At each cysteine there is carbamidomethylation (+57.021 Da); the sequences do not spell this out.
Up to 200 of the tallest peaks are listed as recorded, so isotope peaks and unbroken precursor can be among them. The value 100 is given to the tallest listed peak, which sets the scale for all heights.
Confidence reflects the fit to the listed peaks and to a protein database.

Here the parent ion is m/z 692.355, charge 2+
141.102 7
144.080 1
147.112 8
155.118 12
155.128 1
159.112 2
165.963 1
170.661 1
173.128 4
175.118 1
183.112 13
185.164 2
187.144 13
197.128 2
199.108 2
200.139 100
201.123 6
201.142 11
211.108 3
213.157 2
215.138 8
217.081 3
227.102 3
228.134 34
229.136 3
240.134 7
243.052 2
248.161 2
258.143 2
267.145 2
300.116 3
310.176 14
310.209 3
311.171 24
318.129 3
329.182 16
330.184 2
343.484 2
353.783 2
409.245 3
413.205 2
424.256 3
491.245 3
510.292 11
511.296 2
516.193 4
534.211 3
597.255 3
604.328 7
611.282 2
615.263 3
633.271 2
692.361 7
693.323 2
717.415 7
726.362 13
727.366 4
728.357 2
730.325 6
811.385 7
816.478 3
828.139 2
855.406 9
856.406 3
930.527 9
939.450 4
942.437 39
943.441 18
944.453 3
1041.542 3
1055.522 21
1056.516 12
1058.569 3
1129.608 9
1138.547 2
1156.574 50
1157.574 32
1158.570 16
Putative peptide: NITLSETDTVYK
Match probability: 0.99
Modifications: none; Elemental formula: C60H98N14O23; Matched intensity: 75%; Backbone bonds with an ion: 9 of 11; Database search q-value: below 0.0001; Source protein: Pilus formation protein N-terminal domain-containing protein (B9G79_03065, A0A1Z3ND59); Species: Bdellovibrio bacteriovorus; Precursor neutral mass: 1382.695 Da
Peaks accounted for:
147.112 y1
173.128 internal-LS-28
183.112 internal-LS-18
187.144 internal-IT-28
197.128 internal-IT-18
200.139 a2
201.123 internal-LS
201.142 a2+i
211.108 b2-17
215.138 internal-IT
217.081 internal-SE
228.134 b2
229.136 b2+i
300.116 internal-SET-18
310.176 y2
311.171 b3-18
318.129 internal-SET
329.182 b3
330.184 b3+i
409.245 y3
424.256 b4-18
510.292 y4
511.296 y4+i
726.362 y6
727.366 y6+i
855.406 y7
856.406 y7+i
942.437 y8
943.441 y8+i
944.453 y8+2i
1055.522 y9
1138.547 y10-18
1156.574 y10
1157.574 y10+i
1158.570 y10+2i

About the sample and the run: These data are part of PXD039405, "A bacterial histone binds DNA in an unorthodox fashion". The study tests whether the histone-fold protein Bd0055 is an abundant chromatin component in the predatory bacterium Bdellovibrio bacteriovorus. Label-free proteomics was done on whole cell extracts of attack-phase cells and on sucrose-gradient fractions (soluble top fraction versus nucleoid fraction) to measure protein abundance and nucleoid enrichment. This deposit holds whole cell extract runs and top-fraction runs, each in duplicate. Experimental condition: organism: Bdellovibrio bacteriovorus; material: cells; extract: whole cell extract; method: Q Exactive, HCD, 120 min gradient. Proteins were proteolysed with trypsin. Method used for fragmentation: HCD.